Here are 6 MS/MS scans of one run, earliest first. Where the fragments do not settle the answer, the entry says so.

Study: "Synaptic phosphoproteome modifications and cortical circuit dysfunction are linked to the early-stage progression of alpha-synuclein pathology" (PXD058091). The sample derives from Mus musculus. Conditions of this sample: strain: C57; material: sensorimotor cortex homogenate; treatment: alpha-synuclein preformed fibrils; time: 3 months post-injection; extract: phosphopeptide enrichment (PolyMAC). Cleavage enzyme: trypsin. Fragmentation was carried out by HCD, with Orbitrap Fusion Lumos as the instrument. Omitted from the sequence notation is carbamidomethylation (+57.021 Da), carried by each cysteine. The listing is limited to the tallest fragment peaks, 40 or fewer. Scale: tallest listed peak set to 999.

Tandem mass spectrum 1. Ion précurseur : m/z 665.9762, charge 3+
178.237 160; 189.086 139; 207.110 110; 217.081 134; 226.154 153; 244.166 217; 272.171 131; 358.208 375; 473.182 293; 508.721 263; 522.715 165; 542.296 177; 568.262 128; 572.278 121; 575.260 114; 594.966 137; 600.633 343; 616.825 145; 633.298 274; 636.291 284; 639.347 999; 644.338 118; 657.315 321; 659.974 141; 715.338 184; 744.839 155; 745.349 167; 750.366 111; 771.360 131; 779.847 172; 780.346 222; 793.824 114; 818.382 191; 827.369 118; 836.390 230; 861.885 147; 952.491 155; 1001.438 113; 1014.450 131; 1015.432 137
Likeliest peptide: ADHRSS(ph)PNVANQPPSPGGK
Confidence in the match: 0.70
Close rivals: ADHRS(ph)SPNVANQPPSPGGK (0.15)
Localization is not certain.
Fragment assignments (top candidate):
178.237 160 unknown; 189.086 139 unknown; 207.110 110 unknown; 217.081 134 unknown; 226.154 153 unknown; 244.166 217 unknown; 272.171 131 unknown; 358.208 375 y4; 473.182 293 b8(2+); 508.721 263 unknown; 522.715 165 b9(2+); 542.296 177 y6; 568.262 128 unknown; 572.278 121 unknown; 575.260 114 unknown; 594.966 137 unknown; 600.633 343 unknown; 616.825 145 unknown; 633.298 274 unknown; 636.291 284 b6-H3PO4; 639.347 999 y7; 644.338 118 unknown; 657.315 321 unknown; 659.974 141 p-H2O(3+); 715.338 184 y14(2+); 744.839 155 unknown; 745.349 167 unknown; 750.366 111 y8-NH3; 771.360 131 unknown; 779.847 172 unknown; 780.346 222 unknown; 793.824 114 unknown; 818.382 191 unknown; 827.369 118 unknown; 836.390 230 unknown; 861.885 147 unknown; 952.491 155 y10; 1001.438 113 unknown; 1014.450 131 unknown; 1015.432 137 unknown

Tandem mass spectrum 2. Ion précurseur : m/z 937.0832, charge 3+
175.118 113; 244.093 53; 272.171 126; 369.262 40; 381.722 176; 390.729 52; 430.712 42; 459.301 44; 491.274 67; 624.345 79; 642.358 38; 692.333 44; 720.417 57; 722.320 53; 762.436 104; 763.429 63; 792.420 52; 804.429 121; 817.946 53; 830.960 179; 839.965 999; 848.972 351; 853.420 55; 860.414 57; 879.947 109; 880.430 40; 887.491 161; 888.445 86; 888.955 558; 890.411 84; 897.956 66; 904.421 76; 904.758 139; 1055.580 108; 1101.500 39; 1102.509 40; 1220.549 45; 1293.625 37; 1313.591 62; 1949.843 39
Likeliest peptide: GADYTEPDSPREPPGGAHDPAPRS(ph)PR
Confidence in the match: 0.60
Close rivals: another sequence or form (0.40)
Fragment assignments:
175.118 113 y1; 244.093 53 b3; 272.171 126 y2; 369.262 40 unknown; 381.722 176 y7-H3PO4(2+); 390.729 52 unknown; 430.712 42 y7(2+); 459.301 44 unknown; 491.274 67 unknown; 624.345 79 unknown; 642.358 38 unknown; 692.333 44 y5; 720.417 57 unknown; 722.320 53 unknown; 762.436 104 y7-H3PO4; 763.429 63 unknown; 792.420 52 unknown; 804.429 121 unknown; 817.946 53 unknown; 830.960 179 unknown; 839.965 999 unknown; 848.972 351 unknown; 853.420 55 unknown; 860.414 57 y7; 879.947 109 unknown; 880.430 40 unknown; 887.491 161 unknown; 888.445 86 unknown; 888.955 558 unknown; 890.411 84 unknown; 897.956 66 unknown; 904.421 76 p-H3PO4(3+); 904.758 139 p-H3PO4(3+) M+1; 1055.580 108 unknown; 1101.500 39 unknown; 1102.509 40 unknown; 1220.549 45 b24-H3PO4(2+); 1293.625 37 unknown; 1313.591 62 unknown; 1949.843 39 b19

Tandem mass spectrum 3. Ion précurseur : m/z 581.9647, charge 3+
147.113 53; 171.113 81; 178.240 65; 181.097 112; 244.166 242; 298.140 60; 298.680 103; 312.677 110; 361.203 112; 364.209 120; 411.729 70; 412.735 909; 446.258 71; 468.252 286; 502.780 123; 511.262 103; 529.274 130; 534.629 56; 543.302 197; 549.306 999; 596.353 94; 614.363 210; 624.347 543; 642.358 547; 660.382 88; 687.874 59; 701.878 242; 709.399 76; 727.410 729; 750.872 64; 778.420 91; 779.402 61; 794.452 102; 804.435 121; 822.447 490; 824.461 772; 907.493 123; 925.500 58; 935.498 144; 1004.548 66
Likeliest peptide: SRTPSLPT(ph)PPTREPK
Confidence in the match: 0.99
PTMs: phosphorylation on T8; Precursor mass error: +0.4 ppm
Fragment assignments:
147.113 53 y1; 171.113 81 unknown; 178.240 65 unknown; 181.097 112 unknown; 244.166 242 y2; 298.140 60 unknown; 298.680 103 unknown; 312.677 110 b6-H2O(2+); 361.203 112 b7-H2O(2+); 364.209 120 y6(2+); 411.729 70 b8-H3PO4(2+); 412.735 909 y7(2+); 446.258 71 unknown; 468.252 286 unknown; 502.780 123 y9-H3PO4(2+); 511.262 103 b5-H2O; 529.274 130 b5; 534.629 56 unknown; 543.302 197 unknown; 549.306 999 p-H3PO4(3+); 596.353 94 unknown; 614.363 210 a6; 624.347 543 b6-H2O; 642.358 547 b6; 660.382 88 unknown; 687.874 59 unknown; 701.878 242 b13-H3PO4(2+); 709.399 76 y6-H2O; 727.410 729 y6; 750.872 64 b13(2+); 778.420 91 unknown; 779.402 61 unknown; 794.452 102 unknown; 804.435 121 unknown; 822.447 490 b8-H3PO4; 824.461 772 y7; 907.493 123 y8-H3PO4; 925.500 58 unknown; 935.498 144 unknown; 1004.548 66 y9-H3PO4

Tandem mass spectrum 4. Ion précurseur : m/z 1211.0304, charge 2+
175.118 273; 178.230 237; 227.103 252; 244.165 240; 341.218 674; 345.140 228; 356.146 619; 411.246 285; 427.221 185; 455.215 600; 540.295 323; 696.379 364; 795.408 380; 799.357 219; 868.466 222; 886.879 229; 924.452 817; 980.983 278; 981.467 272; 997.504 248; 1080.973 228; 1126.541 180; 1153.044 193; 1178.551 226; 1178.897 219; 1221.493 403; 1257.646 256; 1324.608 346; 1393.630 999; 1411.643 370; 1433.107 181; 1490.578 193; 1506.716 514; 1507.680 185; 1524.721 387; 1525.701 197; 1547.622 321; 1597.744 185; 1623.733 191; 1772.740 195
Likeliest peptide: SEQPEEVLSS(ph)EEETAGVEHVR
Confidence in the match: 0.90
Close rivals: SEQPEEVLS(ph)SEEETAGVEHVR (0.05)
Localization is not certain.
PTMs: phosphorylation on S10; Precursor mass error: +3.4 ppm
Fragment assignments (top candidate):
175.118 273 y1; 178.230 237 unknown; 227.103 252 unknown; 244.165 240 unknown; 341.218 674 unknown; 345.140 228 b3; 356.146 619 int PEE; 411.246 285 y3; 427.221 185 unknown; 455.215 600 int PEEV; 540.295 323 y4; 696.379 364 y6; 795.408 380 unknown; 799.357 219 b7; 868.466 222 y8; 886.879 229 unknown; 924.452 817 unknown; 980.983 278 unknown; 981.467 272 b9-H2O; 997.504 248 y9; 1080.973 228 unknown; 1126.541 180 y10; 1153.044 193 unknown; 1178.551 226 unknown; 1178.897 219 unknown; 1221.493 403 unknown; 1257.646 256 unknown; 1324.608 346 y12-H3PO4; 1393.630 999 unknown; 1411.643 370 y13-H3PO4; 1433.107 181 unknown; 1490.578 193 unknown; 1506.716 514 unknown; 1507.680 185 unknown; 1524.721 387 y14-H3PO4; 1525.701 197 unknown; 1547.622 321 unknown; 1597.744 185 unknown; 1623.733 191 unknown; 1772.740 195 unknown

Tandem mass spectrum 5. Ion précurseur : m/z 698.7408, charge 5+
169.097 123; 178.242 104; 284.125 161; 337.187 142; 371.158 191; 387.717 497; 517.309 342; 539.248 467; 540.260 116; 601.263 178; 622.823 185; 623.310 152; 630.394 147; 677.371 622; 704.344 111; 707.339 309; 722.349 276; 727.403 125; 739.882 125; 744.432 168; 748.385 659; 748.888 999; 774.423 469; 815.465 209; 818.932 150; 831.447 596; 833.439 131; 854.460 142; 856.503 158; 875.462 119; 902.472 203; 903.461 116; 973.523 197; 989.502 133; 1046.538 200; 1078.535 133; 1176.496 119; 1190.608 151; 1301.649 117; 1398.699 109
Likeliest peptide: EQVVT(ph)PPAASDIPADSPAPAPPGPTGSAGPPGPPGPR
Confidence in the match: 0.45
Close rivals: EQVVTPPAASDIPADS(ph)PAPAPPGPTGSAGPPGPPGPR (0.35); EQVVTPPAAS(ph)DIPADSPAPAPPGPTGSAGPPGPPGPR (0.10)
Localization is not certain.
Fragment assignments (top candidate):
169.097 123 int PA; 178.242 104 unknown; 284.125 161 int PAD; 337.187 142 int PPAA; 371.158 191 int PADS; 387.717 497 y8(2+); 517.309 342 unknown; 539.248 467 int PPAASD; 540.260 116 unknown; 601.263 178 unknown; 622.823 185 y14(2+); 623.310 152 unknown; 630.394 147 unknown; 677.371 622 y7; 704.344 111 unknown; 707.339 309 unknown; 722.349 276 unknown; 727.403 125 unknown; 739.882 125 y17-NH3(2+); 744.432 168 unknown; 748.385 659 y17(2+); 748.888 999 y17(2+) M+1; 774.423 469 y8; 815.465 209 unknown; 818.932 150 unknown; 831.447 596 y9; 833.439 131 unknown; 854.460 142 unknown; 856.503 158 unknown; 875.462 119 b9-H3PO4; 902.472 203 y10; 903.461 116 unknown; 973.523 197 unknown; 989.502 133 y11; 1046.538 200 y12; 1078.535 133 unknown; 1176.496 119 unknown; 1190.608 151 b12-H3PO4; 1301.649 117 y15; 1398.699 109 y16

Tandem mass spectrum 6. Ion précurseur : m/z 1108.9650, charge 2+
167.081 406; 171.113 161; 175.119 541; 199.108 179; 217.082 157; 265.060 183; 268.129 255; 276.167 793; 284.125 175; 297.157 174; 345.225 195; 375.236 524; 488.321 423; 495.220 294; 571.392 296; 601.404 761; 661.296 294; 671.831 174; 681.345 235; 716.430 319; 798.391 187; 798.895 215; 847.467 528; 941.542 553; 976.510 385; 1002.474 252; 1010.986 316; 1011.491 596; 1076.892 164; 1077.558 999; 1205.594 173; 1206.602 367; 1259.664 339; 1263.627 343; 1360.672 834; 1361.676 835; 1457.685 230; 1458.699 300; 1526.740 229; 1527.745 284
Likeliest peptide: (pyro)-QSLNS(ph)PS(ph)PGETEMDLLVTR
Confidence in the match: 0.80
Close rivals: (pyro)-QS(ph)LNSPS(ph)PGETEMDLLVTR (0.15)
Localization is not certain.
Fragment assignments (top candidate):
167.081 406 unknown; 171.113 161 unknown; 175.119 541 y1; 199.108 179 unknown; 217.082 157 unknown; 265.060 183 int S(ph)P; 268.129 255 unknown; 276.167 793 y2; 284.125 175 int PGE; 297.157 174 unknown; 345.225 195 unknown; 375.236 524 y3; 488.321 423 y4; 495.220 294 b5-H3PO4; 571.392 296 unknown; 601.404 761 y5; 661.296 294 unknown; 671.831 174 y12-H2O(2+); 681.345 235 unknown; 716.430 319 y6; 798.391 187 unknown; 798.895 215 unknown; 847.467 528 y7; 941.542 553 unknown; 976.510 385 y8; 1002.474 252 unknown; 1010.986 316 unknown; 1011.491 596 unknown; 1076.892 164 unknown; 1077.558 999 y9; 1205.594 173 unknown; 1206.602 367 y10; 1259.664 339 unknown; 1263.627 343 y11; 1360.672 834 y12; 1361.676 835 y12 M+1; 1457.685 230 unknown; 1458.699 300 unknown; 1526.740 229 y14-H3PO4; 1527.745 284 y14-H3PO4 M+1